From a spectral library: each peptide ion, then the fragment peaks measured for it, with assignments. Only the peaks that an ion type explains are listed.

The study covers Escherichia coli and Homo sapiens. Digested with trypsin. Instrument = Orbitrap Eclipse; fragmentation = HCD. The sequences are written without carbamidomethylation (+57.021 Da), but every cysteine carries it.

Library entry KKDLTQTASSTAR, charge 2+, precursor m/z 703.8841
175.118 181 y1
257.197 188 b2
372.224 195 b3
485.307 152 b4
521.268 141 y5
586.352 76 b5
592.308 142 y6
639.837 359 y12²⁺
693.353 455 y7
694.878 278 parent-H2O²⁺
695.377 289 parent-NH3²⁺
714.416 130 b6
821.411 356 y8
922.459 738 y9
1035.542 488 y10
1150.568 999 y11
1278.666 157 y12
Conf.: 99%